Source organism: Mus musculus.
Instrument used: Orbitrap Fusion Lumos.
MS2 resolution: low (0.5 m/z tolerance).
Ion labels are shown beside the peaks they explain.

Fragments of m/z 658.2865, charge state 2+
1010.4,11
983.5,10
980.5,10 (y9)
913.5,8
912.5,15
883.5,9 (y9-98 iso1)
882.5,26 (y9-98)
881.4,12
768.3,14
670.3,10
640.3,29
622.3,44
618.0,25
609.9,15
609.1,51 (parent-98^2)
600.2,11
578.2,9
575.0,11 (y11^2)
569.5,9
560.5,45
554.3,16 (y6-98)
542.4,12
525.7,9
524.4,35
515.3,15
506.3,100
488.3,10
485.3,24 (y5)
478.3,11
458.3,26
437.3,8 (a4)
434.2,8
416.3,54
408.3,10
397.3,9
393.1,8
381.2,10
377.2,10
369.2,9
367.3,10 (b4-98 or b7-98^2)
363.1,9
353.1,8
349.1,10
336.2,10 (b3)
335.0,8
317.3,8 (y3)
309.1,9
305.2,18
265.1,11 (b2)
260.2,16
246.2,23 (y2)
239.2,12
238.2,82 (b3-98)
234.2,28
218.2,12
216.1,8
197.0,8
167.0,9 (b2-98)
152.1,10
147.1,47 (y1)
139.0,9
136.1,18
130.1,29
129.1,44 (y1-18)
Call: S(ph)PAEAKS(ph)PAAVK
Est. probability: 99%
Mods: phosphorylation on S1 and phosphorylation on S7; Molecular formula: C50H88N14O23P2; Monoisotopic mass: 1314.5622 Da; Mass error: -2.9 ppm; Intensity explained: 33%; Backbone bonds with an ion: 7 of 11; Source protein: Neurofilament heavy polypeptide (Nefh, P19246); Residues: 727-738; Precursor neutral mass: 1314.558 Da; Order taken from the database: E4-S7, P8-A9